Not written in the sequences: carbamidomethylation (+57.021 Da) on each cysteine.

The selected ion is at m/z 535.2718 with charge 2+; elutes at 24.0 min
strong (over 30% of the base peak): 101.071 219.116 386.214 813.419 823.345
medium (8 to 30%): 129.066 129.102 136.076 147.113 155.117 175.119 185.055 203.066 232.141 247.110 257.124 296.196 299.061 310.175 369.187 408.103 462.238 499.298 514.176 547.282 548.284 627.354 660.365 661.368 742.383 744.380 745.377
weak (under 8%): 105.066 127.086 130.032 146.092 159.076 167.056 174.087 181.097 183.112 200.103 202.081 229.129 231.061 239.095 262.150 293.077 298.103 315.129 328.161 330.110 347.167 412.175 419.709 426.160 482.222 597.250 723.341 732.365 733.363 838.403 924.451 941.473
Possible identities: {"GAQADQLPNR": "confident"}
PTMs: none
Formula: C43H72N16O16
Mass error: -2.0 ppm
Share of listed intensity explained: 37%
Bonds covered: 7 of 9
Protein: Nucleobase-ascorbate transporter 12 (AXG93_1433s1060, A0A176W8P5)
Protein's organism: Marchantia polymorpha
Peak annotations: [(101.071, "a2"), (129.066, "b2"), (175.119, "y1"), (229.129, "a3"), (257.124, "b3"), (315.129, "internal QAD"), (328.161, "b4"), (369.187, "y3-NH3"), (386.214, "y3"), (426.160, "b5-NH3"), (462.238, "y8-H2O^2"), (499.298, "y4"), (627.354, "y5"), (742.383, "y6"), (813.419, "y7"), (924.451, "y8-NH3"), (941.473, "y8")]

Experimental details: Source species: Marchantia polymorpha. Recorded for this sample: run type: fraction series; material: thallus with rhizoids; pooled conditions: Tak-1, Tak-2, Mpfer-1, Mpmri-1; extract: strong cation exchange fractionation; fraction: SCX fraction 5. Digestion protease: trypsin. Measured on Q Exactive Plus (HCD).